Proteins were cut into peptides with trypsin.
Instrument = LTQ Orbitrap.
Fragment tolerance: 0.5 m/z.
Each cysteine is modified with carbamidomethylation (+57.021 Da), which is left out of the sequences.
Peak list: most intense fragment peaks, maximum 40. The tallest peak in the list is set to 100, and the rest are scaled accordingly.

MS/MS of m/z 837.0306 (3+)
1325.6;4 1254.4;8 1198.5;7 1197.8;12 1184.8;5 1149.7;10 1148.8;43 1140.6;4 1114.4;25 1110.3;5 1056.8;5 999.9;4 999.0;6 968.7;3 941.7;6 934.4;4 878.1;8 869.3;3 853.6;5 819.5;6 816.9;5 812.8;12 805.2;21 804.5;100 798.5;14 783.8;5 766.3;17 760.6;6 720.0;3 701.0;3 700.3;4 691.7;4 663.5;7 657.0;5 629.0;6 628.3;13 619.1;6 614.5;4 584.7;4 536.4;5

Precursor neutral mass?
(m/z − 1.00728) × 3 = 2508.070 Da.

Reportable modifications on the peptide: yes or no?
Yes. Modification list: phosphorylation on S22.

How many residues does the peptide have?
Number of residues: 23.

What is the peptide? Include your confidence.
RQGSGGVWGWLAGSPQEKDDDS(+79.97)P
Confidence in the match: 0.95

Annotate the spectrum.
804.5 precursor-H3PO4^3 | 1148.8 b22-H3PO4^2 | 1114.4 b21^2 | 766.3 b22-H3PO4^3 | 1197.8 b22^2 or y10 | 812.8 y14^2 or b16^2 | 663.5 y12^2 | 941.7 b18^2 | 999.0 b19^2 | 1056.8 b20^2 | 1184.8 b11 | 657.0 b13^2 | 536.4 b10^2 | 1325.6 y12 | 720.0 y13^2